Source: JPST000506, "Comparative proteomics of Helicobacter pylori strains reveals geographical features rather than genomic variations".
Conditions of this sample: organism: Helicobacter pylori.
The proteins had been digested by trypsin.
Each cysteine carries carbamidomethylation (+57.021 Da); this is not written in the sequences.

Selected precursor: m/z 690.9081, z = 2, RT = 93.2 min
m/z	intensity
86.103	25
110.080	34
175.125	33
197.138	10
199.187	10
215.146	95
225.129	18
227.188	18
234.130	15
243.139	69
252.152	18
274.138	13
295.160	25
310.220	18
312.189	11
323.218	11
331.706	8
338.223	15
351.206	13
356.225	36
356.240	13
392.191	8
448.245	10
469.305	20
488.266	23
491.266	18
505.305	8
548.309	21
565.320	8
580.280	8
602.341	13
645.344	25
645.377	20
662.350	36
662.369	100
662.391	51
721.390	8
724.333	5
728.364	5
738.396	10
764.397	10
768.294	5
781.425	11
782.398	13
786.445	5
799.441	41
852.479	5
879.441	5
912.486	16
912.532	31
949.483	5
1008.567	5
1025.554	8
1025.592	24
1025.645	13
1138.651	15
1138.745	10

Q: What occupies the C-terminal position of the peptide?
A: R (arginine).

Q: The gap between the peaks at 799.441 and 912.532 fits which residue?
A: The interval measures 113.091 and matches leucine or isoleucine (L/I), residue mass 113.084.

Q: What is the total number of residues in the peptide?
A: Residues: 12.

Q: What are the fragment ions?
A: y5 at 565.320 | y6 +P at 662.369 | y7 +H at 799.441 | y8 +L at 912.532 | y9 +I at 1025.592 | b2 +EI at 243.139 | b3 +I at 356.225 | b4 +I at 469.305 | y4-NH3 at 491.266 | y5-NH3 at 548.309 | y6-NH3 at 645.344 | y7-NH3 at 782.398 | y8-NH3²⁺ at 448.245 | y9-NH3 at 1008.567 | b2-H2O at 225.129 | int. PGPV at 351.206 | int. PGPVH at 488.266

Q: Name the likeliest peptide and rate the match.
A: EIIILHPGPVHR
Certainty: high

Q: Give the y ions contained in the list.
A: y5, y6, y7, y8 and y9.

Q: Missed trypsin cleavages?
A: No missed sites.

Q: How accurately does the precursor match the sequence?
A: Calculated m/z: 690.9092; error: -1.5 ppm.